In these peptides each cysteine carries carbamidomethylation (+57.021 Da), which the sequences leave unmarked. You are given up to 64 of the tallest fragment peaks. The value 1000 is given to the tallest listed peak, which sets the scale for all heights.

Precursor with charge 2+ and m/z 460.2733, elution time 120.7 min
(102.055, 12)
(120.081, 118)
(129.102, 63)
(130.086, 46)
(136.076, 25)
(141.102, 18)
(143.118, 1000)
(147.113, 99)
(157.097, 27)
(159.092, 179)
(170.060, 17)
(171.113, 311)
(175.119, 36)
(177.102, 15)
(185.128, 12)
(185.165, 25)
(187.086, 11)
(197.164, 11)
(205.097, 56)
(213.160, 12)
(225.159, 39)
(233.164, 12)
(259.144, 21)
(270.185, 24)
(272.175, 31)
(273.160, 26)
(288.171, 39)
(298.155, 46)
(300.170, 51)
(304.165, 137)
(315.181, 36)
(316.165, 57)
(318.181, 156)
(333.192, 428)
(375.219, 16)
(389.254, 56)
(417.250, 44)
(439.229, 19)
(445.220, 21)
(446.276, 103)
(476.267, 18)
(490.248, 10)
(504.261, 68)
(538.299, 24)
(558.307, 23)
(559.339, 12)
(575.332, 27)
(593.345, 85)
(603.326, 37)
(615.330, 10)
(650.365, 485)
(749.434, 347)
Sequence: GLVGFLWK
Confidence: very high, 99%
Alternatives: none
Mods: none
Error: -0.7 ppm
Intensity explained: 87%
Cleavages seen: 6 of 7
From protein: Nidogen-1 (Nid1, P10493)
Location: 224-231
Protein's organism: Mus musculus
Order not shown by the fragments: G1-L2
Assignments:
120.081	immonium F
129.102	y1-H2O
130.086	y1-NH3
143.118	a2
147.113	y1
157.097	int(VG)
159.092	immonium W
171.113	b2
177.102	int(GF-CO)
185.165	int(LV-CO)
205.097	int(GF)
213.160	int(LV)
272.175	int(LW-CO)
300.170	int(LW)
304.165	int(VGF)
315.181	y2-H2O
316.165	y2-NH3
318.181	int(GFL)
333.192	y2
375.219	y6²⁺
417.250	int(LVGF)
446.276	y3
504.261	int(GFLW)
575.332	y4-H2O
593.345	y4
650.365	y5
749.434	y6

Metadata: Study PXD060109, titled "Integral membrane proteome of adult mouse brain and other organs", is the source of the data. Organism of origin: Mus musculus. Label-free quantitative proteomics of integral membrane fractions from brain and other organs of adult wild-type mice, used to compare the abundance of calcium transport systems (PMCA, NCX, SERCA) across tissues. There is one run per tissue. Experimental condition: genotype: wild type; material: skeletal muscle; extract: integral membrane fraction (carbonate-extracted); time: adult. Digestion protease: trypsin.